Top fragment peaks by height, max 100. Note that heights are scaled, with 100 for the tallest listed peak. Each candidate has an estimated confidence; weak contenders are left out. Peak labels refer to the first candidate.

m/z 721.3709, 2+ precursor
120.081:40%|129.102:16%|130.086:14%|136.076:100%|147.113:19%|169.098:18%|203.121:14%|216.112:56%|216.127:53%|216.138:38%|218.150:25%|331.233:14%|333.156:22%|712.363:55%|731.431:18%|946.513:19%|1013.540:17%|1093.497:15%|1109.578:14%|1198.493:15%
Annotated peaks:
147.113 y1 +K
218.150 y2 +A
331.233 y3 +I
731.431 y7
946.513 y9 +NT
1109.578 y10 +Y
333.156 b3 +QGF
129.102 y1-H2O
130.086 y1-NH3
1093.497 b10-H2O
712.363 prec-H2O++
120.081 Imm-F
136.076 Imm-Y
Putative IDs:
1. QGFYNTTIADIAK - 99%
Modifications: none
Monoisotopic mass: 1440.7249 Da
Mass error: +1.6 ppm
Intensity explained: 64%
Backbone bonds with an ion: 6 of 12
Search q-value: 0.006
Residues whose order the peaks leave open: Q1-F3, N5-T6, T7-D10

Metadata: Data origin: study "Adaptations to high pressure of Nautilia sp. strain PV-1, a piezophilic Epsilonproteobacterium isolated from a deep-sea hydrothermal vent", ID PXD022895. organism=Nautilia sp. PV-1. The enzyme used for digestion was trypsin. Data were collected on Q Exactive HF.